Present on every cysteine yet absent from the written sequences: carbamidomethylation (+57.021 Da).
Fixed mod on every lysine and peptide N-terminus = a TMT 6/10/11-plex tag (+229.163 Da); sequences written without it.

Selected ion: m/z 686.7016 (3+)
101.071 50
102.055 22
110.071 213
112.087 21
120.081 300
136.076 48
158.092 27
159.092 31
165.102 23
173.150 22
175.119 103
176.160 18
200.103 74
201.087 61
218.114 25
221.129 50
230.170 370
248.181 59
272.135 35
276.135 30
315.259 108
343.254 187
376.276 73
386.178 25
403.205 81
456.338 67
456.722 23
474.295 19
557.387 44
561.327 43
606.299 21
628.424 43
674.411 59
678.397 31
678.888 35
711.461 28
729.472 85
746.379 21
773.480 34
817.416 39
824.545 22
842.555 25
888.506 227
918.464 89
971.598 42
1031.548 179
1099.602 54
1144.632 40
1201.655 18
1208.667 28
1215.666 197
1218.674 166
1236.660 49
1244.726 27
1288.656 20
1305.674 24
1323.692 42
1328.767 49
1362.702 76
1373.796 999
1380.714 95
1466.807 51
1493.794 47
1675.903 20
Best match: IMSLVDPNHSGLVTFQA
Match probability: 99%
Mods: only the fixed ones; Elemental formula: C89[13C]4H149N22[15N]O27S; Monoisotopic mass: 2057.0819 Da; Precursor error: +0.5 ppm; Share of listed intensity explained: 43%; Bond coverage: 12 of 16; From protein: Alpha-actinin-4 (ACTN4, O43707); Protein positions: 814-830; Species: Homo sapiens; Neutral mass: 2057.083 Da; Cleavage: one end was not made by the enzyme; Residues the ladder does not order: P7-N8, V13-F15, Q16-A17
Peak assignments: immonium Q = 101.071, immonium H = 110.071, immonium F = 120.081, y2-H2O = 200.103, y2-NH3 = 201.087, y2 = 218.114, intact tag = 230.170, a1 = 315.259, b1 = 343.254, b2 = 474.295, b3 = 561.327, int PNHSGL = 606.299, b4 = 674.411, b5 = 773.480, b6 = 888.506, b8 = 1099.602, a9 = 1208.667, b9 = 1236.660, b10-H2O = 1305.674, b10 = 1323.692, b11-H2O = 1362.702, b11 = 1380.714, b12 = 1493.794, b14-H2O = 1675.903

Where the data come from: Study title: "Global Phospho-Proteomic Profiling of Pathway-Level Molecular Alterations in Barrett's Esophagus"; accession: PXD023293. Species: Homo sapiens. The sample: material: esophageal biopsy; multiplexed: Barrett's esophagus, paired adjacent normal and non-Barrett's control biopsies. enzyme=trypsin. Instrument = Q Exactive HF-X. Processing: isotope clusters collapsed and converted to charge 1; other peaks left as measured.